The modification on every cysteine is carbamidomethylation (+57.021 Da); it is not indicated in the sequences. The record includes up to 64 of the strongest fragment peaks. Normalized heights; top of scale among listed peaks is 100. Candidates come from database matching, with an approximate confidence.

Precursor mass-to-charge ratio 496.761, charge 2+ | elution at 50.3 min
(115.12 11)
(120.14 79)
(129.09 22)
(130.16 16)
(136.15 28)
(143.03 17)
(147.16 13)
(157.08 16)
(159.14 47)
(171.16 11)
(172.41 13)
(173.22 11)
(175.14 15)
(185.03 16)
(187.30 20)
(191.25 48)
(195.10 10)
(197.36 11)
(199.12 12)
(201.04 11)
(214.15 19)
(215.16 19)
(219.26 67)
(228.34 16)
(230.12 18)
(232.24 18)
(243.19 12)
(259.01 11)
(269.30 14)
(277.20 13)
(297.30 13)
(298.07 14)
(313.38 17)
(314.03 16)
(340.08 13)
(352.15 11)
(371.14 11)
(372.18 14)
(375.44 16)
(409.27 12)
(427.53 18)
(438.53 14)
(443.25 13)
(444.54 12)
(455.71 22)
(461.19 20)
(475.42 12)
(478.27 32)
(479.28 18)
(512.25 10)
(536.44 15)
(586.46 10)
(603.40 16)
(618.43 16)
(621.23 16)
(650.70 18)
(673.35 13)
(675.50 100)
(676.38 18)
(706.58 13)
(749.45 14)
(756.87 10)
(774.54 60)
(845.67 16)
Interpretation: FAVGGADSLR
Probability: 0.99
Modifications: none
Elemental formula: C43H69N13O14
Calculated monoisotopic mass: 991.5087 Da
Cleavages seen: 4 of 9
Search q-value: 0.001
Source protein: Glutamyl-tRNA(Gln) amidotransferase subunit A (gatA, Q9RTA9)
Position in protein: 243-252
Protein's organism: Deinococcus radiodurans
Measured neutral mass: 991.507 Da
Residues the ladder does not order: G4-L9
Fragment annotation:
y1 +R 175.14
y7 675.50
y8 +V 774.54
y9 +A 845.67
b2 +FA 219.26
a2 191.25
y3 or b4 375.44
y6 or b7 618.43
y7 13C 676.38

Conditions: Protease used: trypsin. These are HCD spectra. Fragments were measured at unit resolution, so match them within 0.5 m/z.